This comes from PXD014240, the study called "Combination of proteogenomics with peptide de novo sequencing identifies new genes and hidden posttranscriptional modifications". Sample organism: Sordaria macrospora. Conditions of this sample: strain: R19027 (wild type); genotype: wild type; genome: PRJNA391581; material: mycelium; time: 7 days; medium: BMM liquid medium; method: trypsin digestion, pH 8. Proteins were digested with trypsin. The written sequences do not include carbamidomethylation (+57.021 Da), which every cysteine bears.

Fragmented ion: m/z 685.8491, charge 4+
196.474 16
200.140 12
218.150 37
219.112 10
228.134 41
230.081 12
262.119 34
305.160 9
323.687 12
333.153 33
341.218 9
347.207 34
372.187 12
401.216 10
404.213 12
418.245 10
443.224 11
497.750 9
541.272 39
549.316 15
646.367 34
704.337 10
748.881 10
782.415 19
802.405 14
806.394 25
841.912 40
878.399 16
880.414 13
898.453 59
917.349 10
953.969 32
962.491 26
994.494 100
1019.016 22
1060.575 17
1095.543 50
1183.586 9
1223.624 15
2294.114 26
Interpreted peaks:
218.150 y2
404.213 y4
541.272 y5
782.415 y8
994.494 y10
497.750 y10 2+
1095.543 y11
748.881 y14 2+
806.394 y15 2+
841.912 y16 2+
898.453 y17 2+
962.491 y18 2+
1019.016 y19 2+
1183.586 y23 2+
228.134 b3
704.337 b8
880.414 y9-NH3
953.969 y18-NH3 2+
200.140 a3
219.112 int. FA
262.119 int. GGF
333.153 int. GGFA
372.187 int. GSNL
443.224 int. SNLQ
Putative IDs:
1. IGGFAGSNLQLADCLKTPDAAVHADAK, 99%
Mods: only the fixed ones
Formula: C118H190N34O39S
Monoisotopic mass: 2739.3650 Da
Precursor mass error: +0.8 ppm
Explained intensity: 72%
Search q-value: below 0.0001
Neutral mass: 2739.367 Da
Order taken from the database: I1-G3, A5-N8, C14-K16, P18-D19, A20-V22, A24-D25, A26-K27